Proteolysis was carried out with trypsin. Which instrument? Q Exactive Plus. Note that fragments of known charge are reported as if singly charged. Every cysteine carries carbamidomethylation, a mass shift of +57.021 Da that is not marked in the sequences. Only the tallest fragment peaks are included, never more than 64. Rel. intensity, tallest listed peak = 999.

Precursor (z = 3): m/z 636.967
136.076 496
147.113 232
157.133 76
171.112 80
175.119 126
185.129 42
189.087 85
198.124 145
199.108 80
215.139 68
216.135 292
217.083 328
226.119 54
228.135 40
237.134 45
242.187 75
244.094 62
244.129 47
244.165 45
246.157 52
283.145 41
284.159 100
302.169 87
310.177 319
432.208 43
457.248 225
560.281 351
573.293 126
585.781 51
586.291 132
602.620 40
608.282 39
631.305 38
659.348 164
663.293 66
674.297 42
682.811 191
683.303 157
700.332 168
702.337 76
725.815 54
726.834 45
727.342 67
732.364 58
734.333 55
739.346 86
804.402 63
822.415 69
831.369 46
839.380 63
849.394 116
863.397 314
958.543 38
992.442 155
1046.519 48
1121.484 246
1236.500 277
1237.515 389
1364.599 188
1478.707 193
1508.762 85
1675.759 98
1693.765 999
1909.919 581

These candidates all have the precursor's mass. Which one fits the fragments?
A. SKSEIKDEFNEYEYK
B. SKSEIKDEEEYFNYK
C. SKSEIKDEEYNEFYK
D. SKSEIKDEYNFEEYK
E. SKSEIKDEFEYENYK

C - SKSEIKDEEYNEFYK.

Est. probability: 99%
Ions assigned: 136.076 imm. Y | 147.113 y1 | 189.087 int. SE-28 | 198.124 b2-18 | 199.108 b2-17 | 216.135 b2 | 217.083 int. SE | 242.187 int. IK | 244.094 int. NE | 244.129 int. KD | 310.177 y2 | 432.208 b4 | 457.248 y3 | 586.291 y4 | 631.305 precursor-17^3+ | 674.297 y10-17^2+ | 682.811 y10^2+ | 683.303 y5-17 | 700.332 y5 | 726.834 b12^2+ | 727.342 b12^2+ M+1 | 739.346 y11^2+ | 863.397 y6 | 992.442 y7 | 1046.519 b9 | 1121.484 y8 | 1236.500 y9 | 1237.515 y9 M+1 | 1364.599 y10 | 1675.759 y13-18 | 1693.765 y13